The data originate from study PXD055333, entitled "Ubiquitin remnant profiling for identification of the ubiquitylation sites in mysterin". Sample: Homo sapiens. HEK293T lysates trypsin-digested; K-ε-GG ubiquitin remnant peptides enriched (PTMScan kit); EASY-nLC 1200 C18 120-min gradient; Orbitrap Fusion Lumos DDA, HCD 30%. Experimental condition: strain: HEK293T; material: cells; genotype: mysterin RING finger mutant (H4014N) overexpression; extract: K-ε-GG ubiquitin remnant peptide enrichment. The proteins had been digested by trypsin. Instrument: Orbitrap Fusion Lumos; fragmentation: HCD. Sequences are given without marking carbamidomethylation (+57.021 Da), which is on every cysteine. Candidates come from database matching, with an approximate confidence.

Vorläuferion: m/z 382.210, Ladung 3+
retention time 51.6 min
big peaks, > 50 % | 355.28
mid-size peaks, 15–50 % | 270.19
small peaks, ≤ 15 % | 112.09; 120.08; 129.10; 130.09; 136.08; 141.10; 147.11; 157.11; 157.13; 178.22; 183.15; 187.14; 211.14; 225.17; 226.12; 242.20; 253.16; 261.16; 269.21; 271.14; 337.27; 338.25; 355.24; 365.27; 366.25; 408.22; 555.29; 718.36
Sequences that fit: {"LAK(+114.04)YFFNK": "90%"}
PTMs: a diglycine remnant of ubiquitin on K3 | Molecular formula: C56H81N13O13 | Monoisotopic mass: 1143.6077 Da | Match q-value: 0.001 | Source protein: Periodic tryptophan protein 2 homolog (PWP2, Q15269) | Location: 277-284 | Organism: Homo sapiens | Measured neutral mass: 1143.608 Da | Order not shown by the fragments: L1-K3
Labelled peaks:
120.08: F immonium
129.10: y1-H2O
130.09: y1-NH3
136.08: Y immonium
147.11: y1
157.13: a2
261.16: y2
408.22: y3
555.29: y4
718.36: y5